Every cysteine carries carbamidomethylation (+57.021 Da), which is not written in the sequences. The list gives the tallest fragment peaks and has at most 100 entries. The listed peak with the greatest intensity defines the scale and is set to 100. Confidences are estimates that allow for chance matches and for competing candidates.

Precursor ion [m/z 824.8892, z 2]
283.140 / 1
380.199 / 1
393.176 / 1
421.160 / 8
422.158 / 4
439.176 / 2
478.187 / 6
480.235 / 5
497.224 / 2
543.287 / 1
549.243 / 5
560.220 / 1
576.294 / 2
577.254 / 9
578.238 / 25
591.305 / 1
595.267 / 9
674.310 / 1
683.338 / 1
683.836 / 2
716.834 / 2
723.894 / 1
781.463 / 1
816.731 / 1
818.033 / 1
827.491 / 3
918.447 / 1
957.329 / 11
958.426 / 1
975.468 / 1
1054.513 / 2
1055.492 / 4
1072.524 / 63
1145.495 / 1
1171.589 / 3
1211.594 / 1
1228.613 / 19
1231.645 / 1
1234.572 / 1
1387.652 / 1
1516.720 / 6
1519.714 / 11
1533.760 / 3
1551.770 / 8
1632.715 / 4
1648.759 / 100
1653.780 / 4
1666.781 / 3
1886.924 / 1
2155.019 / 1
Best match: D[Dehydrated]WHGVPGQVDAAMAGR, highly likely
PTMs: dehydration on D1
Mass error: +3.8 ppm
Intensity explained: 68%
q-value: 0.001
Protein: Vitronectin (VTN, P04004)
Protein positions: 338-353
Precursor neutral mass: 1647.764 Da
Stretches of unproven order: Q8-D10, A11-R16
Peaks accounted for: 283.140: int. PGQ; 421.160: b3; 478.187: b4; 480.235: int. WHGV; 576.294: y6; 577.254: b5; 674.310: b6; 683.338: y14^2+; 918.447: y9; 975.468: y10; 1054.513: y11-H2O; 1055.492: y11-NH3; 1072.524: y11; 1171.589: y12; 1211.594: y13-NH3; 1228.613: y13; 1533.760: y15-H2O; 1551.770: y15; 1648.759: parent

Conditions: This sample is of Homo sapiens origin. Proteolysis: trypsin. Acquisition was done on maXis.